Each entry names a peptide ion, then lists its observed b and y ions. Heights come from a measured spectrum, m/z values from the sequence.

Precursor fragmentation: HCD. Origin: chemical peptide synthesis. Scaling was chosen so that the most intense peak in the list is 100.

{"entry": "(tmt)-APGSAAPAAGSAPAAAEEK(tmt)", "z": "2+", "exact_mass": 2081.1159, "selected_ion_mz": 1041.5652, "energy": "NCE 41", "data": [[301.207,100,"b1"],[376.276,43,"y1"],[398.260,4,"b2"],[455.282,7,"b3"],[505.318,25,"y2"],[542.314,26,"b4"],[613.351,34,"b5"],[634.361,13,"y3"],[684.388,26,"b6"],[705.398,14,"y4"],[776.435,11,"y5"],[781.441,1,"b7"],[847.472,3,"y6"],[852.478,4,"b8"],[923.515,2,"b9"],[944.525,30,"y7"],[980.536,2,"b10"],[1015.562,5,"y8"],[1067.568,3,"b11"],[1102.594,3,"y9"],[1138.605,2,"b12"],[1159.616,5,"y10"],[1230.653,2,"y11"],[1301.690,1,"y12"],[1398.743,3,"y13"]]}

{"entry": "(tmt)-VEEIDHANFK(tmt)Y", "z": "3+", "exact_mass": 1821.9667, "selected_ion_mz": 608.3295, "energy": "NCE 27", "data": [[182.081,2,"y1"],[329.239,2,"b1"],[458.281,2,"b2"],[476.750,83,"b6++"],[504.777,23,"y6++"],[512.269,51,"b7++"],[539.339,30,"y2"],[562.290,4,"y7++"],[569.291,37,"b8++"],[587.324,17,"b3"],[618.832,4,"y8++"],[642.825,16,"b9++"],[686.407,33,"y3"],[700.408,10,"b4"],[747.875,3,"y10++"],[800.450,93,"y4"],[815.435,100,"b5"],[871.488,54,"y5"],[952.494,5,"b6"],[1008.546,3,"y6"]]}

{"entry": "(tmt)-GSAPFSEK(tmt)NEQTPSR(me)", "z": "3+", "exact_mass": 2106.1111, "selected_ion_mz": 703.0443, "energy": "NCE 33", "data": [[189.135,97,"y1"],[287.192,11,"b1"],[373.219,28,"y3"],[374.224,32,"b2"],[445.261,60,"b3"],[474.267,9,"y4"],[601.838,67,"y8++"],[602.326,73,"y5"],[631.861,38,"b8++"],[666.359,17,"y9++"],[688.882,28,"b9++"],[689.382,63,"b5"],[709.875,29,"y10++"],[731.368,15,"y6"],[753.404,82,"b10++"],[817.433,61,"b11++"],[831.936,60,"y12++"],[845.411,17,"y7"],[867.455,20,"y13++"],[867.957,100,"b12++"],[905.457,21,"b7"],[910.971,12,"y14++"],[959.999,45,"b14++"]]}

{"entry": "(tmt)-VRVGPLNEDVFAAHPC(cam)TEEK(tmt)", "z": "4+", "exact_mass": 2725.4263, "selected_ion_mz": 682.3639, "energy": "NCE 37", "data": [[321.218,3,"b4++"],[329.239,2,"b1"],[369.745,2,"b5++"],[376.276,43,"y1"],[426.287,3,"b6++"],[448.223,10,"y5++"],[483.308,7,"b7++"],[496.750,79,"y6++"],[505.318,30,"y2"],[547.830,7,"b8++"],[565.279,7,"y7++"],[578.988,6,"b14+++"],[600.798,2,"y8++"],[605.343,89,"b9++"],[611.339,2,"b15+++"],[634.361,30,"y3"],[636.316,3,"y9++"],[654.877,61,"b10++"],[709.850,3,"y10++"],[728.411,72,"b11++"],[735.409,57,"y4"],[763.930,100,"b12++"],[799.449,63,"b13++"],[800.072,2,"y19+++"],[816.898,3,"y12++"],[867.978,9,"b14++"],[895.439,28,"y5"],[992.492,50,"y6"],[1209.679,7,"b9"],[1597.890,6,"b13"]]}

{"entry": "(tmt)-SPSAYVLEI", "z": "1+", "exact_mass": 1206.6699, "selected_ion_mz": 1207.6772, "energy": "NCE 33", "data": [[317.202,47,"b1"],[414.255,2,"b2"],[473.297,5,"y4"],[501.287,16,"b3"],[572.324,53,"b4"],[707.397,31,"y6"],[735.387,100,"b5"],[834.456,88,"b6"],[891.482,6,"y8"],[947.540,45,"b7"],[1076.583,35,"b8"]]}

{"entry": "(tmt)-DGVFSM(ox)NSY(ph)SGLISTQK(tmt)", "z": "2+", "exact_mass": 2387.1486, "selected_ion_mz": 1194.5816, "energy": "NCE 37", "data": [[345.197,92,"b1"],[376.276,100,"y1"],[402.219,63,"b2"],[501.287,88,"b3"],[504.334,48,"y2"],[605.382,41,"y3"],[648.355,60,"b4"],[692.414,100,"y4"],[735.387,38,"b5"],[805.498,28,"y5"],[882.423,4,"b6"],[918.582,7,"y6"],[975.604,18,"y7"],[996.466,4,"b7"],[1062.636,16,"y8"],[1392.697,5,"y10"]]}

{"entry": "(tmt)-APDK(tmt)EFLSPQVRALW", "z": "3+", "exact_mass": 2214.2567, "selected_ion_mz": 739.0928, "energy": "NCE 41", "data": [[205.097,24,"y1"],[301.207,100,"b1"],[318.181,7,"y2"],[435.776,8,"b4++"],[500.297,60,"b5++"],[513.287,70,"b3"],[535.311,8,"y9++"],[545.319,9,"y4"],[573.832,54,"b6++"],[630.374,38,"b7++"],[644.388,9,"y5"],[673.890,60,"b8++"],[772.446,16,"y6"],[786.445,29,"b10++"],[835.980,8,"b11++"],[851.996,29,"y12++"],[869.499,44,"y7"],[909.509,4,"y13++"],[956.531,32,"y8"],[958.036,34,"y14++"],[1069.615,17,"y9"],[1216.684,20,"y10"],[1345.726,6,"y11"]]}

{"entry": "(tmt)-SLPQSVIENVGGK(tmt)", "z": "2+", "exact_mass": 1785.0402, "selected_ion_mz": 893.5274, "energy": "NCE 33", "data": [[317.202,52,"b1"],[376.276,11,"y1"],[430.286,100,"b2"],[433.297,12,"y2"],[490.319,43,"y3"],[527.339,2,"b3"],[589.387,14,"y4"],[655.398,12,"b4"],[678.888,11,"y11++"],[703.430,22,"y5"],[735.430,4,"y12++"],[742.430,16,"b5"],[832.473,24,"y6"],[841.498,18,"b6"],[945.557,23,"y7"],[954.582,11,"b7"],[1044.625,7,"y8"],[1083.625,8,"b8"],[1131.657,10,"y9"],[1197.668,7,"b9"],[1259.716,3,"y10"],[1296.736,5,"b10"],[1353.758,1,"b11"],[1356.768,35,"y11"],[1469.853,2,"y12"]]}

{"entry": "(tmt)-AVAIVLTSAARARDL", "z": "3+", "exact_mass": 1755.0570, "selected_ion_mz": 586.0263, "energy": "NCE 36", "data": [[132.102,5,"y1"],[247.129,3,"y2"],[301.207,16,"b1"],[351.206,4,"y6++"],[400.276,16,"b2"],[430.241,3,"y8++"],[471.313,51,"b3"],[474.267,8,"y4"],[480.765,6,"y9++"],[537.307,5,"y10++"],[584.397,100,"b4"],[641.906,5,"b11++"],[643.383,4,"y12++"],[677.424,4,"b12++"],[678.902,13,"y13++"],[683.465,77,"b5"],[728.436,13,"y14++"],[796.549,11,"b6"],[897.597,3,"b7"],[960.522,5,"y9"]]}

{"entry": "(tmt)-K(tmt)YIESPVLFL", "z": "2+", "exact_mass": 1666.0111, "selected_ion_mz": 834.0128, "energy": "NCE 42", "data": [[279.170,16,"y2"],[540.329,100,"b5++"],[587.428,19,"b1"],[588.855,42,"b6++"],[638.389,53,"b7++"],[694.931,5,"b8++"],[750.491,20,"b2"],[863.576,14,"b3"],[992.618,20,"b4"],[1079.650,19,"b5"]]}